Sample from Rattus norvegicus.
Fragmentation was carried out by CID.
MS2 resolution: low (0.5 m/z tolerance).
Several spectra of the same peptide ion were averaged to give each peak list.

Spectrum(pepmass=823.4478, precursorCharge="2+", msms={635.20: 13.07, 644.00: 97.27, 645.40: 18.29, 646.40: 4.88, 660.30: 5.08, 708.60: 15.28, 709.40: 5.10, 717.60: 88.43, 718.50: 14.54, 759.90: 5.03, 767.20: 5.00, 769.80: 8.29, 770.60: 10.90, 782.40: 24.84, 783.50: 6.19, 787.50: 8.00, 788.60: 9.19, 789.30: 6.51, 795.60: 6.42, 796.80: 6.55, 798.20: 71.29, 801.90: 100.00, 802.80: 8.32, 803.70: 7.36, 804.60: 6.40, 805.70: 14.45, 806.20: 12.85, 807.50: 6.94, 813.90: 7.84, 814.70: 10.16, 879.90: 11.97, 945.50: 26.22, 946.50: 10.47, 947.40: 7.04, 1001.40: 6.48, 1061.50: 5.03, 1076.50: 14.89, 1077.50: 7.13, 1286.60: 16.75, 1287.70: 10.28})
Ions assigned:
644.00  y11++
645.40  y6
646.40  y6 isotope
717.60  y12++
782.40  y7
783.50  y7 isotope
814.70  precursor-H2O++
945.50  y8
946.50  y8 isotope
1001.40  b8
1076.50  y9
1077.50  y9 isotope
1286.60  y11
1287.70  y11 isotope
Proposed sequence: LVFPLMYHSLNGVR, near certain, 99%
Mods: none | Formula: C77H120N20O18S | Intensity explained: 47% | Order not shown by the fragments: L1-V2, P4-L5, S9-R14